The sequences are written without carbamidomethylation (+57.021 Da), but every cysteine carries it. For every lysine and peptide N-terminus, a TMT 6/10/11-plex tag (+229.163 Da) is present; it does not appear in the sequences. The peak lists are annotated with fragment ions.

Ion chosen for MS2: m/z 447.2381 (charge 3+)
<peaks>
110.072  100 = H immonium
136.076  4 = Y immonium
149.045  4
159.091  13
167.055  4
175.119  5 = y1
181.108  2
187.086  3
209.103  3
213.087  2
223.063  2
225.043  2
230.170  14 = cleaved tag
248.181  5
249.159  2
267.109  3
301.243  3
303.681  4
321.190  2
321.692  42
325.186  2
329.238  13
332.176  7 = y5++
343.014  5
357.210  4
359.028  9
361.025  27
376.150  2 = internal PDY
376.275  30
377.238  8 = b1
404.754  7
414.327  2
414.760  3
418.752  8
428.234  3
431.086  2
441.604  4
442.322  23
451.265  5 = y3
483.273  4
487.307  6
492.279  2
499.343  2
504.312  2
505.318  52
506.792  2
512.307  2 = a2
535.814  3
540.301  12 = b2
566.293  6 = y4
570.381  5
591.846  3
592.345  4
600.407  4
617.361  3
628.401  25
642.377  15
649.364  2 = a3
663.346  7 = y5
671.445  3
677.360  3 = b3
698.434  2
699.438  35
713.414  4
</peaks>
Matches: {"FYHPDYLR": "99%"}
Molecular formula: C62[13C]4H91N14[15N]O15
Calculated mass: 1338.6924 Da
Bond coverage: 6 of 7
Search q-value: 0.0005
Measured neutral mass: 1338.692 Da
Stretches of unproven order: Y6-L7
Apparently also in the isolation window: VIWAHEK (3+, m/z 447.61): 376.275 (y1) | 442.322 (b2) | 505.318 (y2) | 628.401 (b3) | 642.377 (y3) | 699.438 (b4) | 713.414 (y4)

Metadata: The sample was sourced from Oceanidesulfovibrio marinus. Recorded for this sample: run type: fraction series; strain: CS1; material: cells. Peptides were generated by digestion with trypsin. The mass spectrometer used was Q Exactive Plus, with HCD as the fragmentation method.